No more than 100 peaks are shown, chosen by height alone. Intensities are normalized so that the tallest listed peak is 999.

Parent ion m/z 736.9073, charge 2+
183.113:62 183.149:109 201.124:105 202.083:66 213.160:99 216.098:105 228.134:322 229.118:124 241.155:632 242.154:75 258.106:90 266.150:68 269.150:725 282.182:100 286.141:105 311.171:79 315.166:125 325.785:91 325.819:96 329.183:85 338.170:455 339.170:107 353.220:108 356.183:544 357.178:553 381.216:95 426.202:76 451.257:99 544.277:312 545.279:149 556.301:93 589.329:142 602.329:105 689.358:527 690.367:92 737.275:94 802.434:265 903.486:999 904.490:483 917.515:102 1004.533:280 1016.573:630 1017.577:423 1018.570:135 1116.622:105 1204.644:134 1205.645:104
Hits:
  [Delta:H(2)C(2)]-IESLSSQLSNLQK, about even, 40%
  something else, about even, 60%
Precursor neutral mass: 1471.800 Da
Ions assigned: a2 = 241.155 | b2 = 269.150 | SQL-H2O internal = 311.171 | LSN internal = 315.166 | SQL internal = 329.183 | b3-H2O = 338.170 | b3 = 356.183 | b4-H2O = 451.257 | b5 = 556.301 | y5 = 589.329 | y8 = 917.515 | y9 = 1004.533 | y11 = 1204.644 | y11 M+1 = 1205.645

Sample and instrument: Digested with trypsin. Fragmentation: HCD; instrument: Q Exactive.